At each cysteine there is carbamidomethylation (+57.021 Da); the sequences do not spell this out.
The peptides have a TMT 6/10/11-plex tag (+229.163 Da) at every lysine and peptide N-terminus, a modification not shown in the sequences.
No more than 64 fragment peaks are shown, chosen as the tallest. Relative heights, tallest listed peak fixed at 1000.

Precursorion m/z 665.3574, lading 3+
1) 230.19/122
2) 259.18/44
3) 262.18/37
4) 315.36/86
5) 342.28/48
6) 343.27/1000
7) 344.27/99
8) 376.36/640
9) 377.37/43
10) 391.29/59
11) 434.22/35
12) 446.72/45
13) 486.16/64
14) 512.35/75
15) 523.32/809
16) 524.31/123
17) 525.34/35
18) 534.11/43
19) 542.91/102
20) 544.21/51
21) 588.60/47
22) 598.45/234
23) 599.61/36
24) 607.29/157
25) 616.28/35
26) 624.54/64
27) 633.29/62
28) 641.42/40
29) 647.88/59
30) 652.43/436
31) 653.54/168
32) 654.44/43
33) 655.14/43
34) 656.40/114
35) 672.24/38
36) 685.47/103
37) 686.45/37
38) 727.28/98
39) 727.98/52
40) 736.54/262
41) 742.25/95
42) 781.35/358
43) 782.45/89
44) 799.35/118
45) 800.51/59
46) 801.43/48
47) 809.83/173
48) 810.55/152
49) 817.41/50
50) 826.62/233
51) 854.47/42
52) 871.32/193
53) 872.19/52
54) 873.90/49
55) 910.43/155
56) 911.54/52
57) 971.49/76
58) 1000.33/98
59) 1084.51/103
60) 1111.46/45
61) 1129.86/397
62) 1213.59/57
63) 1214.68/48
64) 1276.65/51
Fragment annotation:
- 376.36: y1
- 523.32: y2
- 262.18: y2^2
- 652.43: y3
- 781.35: y4
- 910.43: y5
- 512.35: y6^2
- 826.62: y13^2
- 343.27: b1
- 685.47: b5
- 799.35: b6
- 971.49: b8
- 486.16: b8^2
- 1084.51: b9
- 542.91: b9^2
- 1213.59: b10
- 607.29: b10^2
- 736.54: b12^2
- 809.83: b13^2
- 727.28: b12-18^2
- 315.36: a1
- 598.45: b4 or y8^2
- 377.37: y1 M+1
- 524.31: y2 M+1
- 653.54: y3 M+1
- 686.45: b5 M+1
- 800.51: b6 M+1
- 911.54: y5 M+1
- 1214.68: b10 M+1
Interpretation: IPGTSNN(deam)GLEEEFK, probability 70% or IPGTSN(deam)NGLEEEFK, probability 25%
The doubt is over which residue is modified.
Protein's organism: Homo sapiens; Observed mass: 1993.050 Da

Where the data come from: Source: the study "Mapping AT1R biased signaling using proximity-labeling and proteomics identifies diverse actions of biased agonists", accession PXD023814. Species: Homo sapiens. Cleavage enzyme: trypsin. Ions fragmented via CID. Expect fragment mass errors of up to 0.5 m/z.